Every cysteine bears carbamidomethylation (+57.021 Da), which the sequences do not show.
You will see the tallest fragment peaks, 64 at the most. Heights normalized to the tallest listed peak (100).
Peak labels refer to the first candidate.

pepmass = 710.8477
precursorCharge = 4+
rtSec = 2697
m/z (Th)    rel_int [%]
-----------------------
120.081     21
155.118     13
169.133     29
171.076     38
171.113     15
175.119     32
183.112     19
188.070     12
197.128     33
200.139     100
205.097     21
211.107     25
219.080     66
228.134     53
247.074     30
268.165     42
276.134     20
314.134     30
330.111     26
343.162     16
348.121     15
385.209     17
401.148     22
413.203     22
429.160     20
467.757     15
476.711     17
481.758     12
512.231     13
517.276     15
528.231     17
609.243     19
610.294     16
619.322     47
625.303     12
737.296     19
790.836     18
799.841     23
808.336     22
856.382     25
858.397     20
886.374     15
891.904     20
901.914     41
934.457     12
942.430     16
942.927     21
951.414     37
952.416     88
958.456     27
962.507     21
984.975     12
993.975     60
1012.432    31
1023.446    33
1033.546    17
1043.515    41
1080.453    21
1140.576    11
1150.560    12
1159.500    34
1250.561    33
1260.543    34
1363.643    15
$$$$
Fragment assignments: {"a2": 200.14, "y19++": 993.98, "b2": 228.13, "y17++": 901.91, "y20++": 1043.52, "y11": 1250.56, "y1": 175.12, "int. DPT": 314.13, "y18++": 958.46, "b2-NH3": 211.11, "int. PTDV": 413.20, "y9": 1080.45, "imm. F": 120.08, "y16++": 858.40, "int. DPTD": 429.16, "int. DVVA": 385.21, "b3": 343.16, "y7": 886.37, "y12": 1363.64, "y19-H2O++": 984.98, "y22++": 1150.56}
Best candidate: NLDPTDVVALSGGHTIGLGHCTSFTDR (near certain, 99%)
Bonds covered: 13 of 26
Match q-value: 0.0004
Protein match: Peroxidase (OLEA9_A080479, A0A8S0PG50)
Location: 212-238

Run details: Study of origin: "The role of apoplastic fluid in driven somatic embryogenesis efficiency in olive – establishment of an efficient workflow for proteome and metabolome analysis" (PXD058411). The origin of the sample is Olea europaea subsp. europaea. Enzyme used for proteolysis: trypsin. Run on Orbitrap Exploris 240.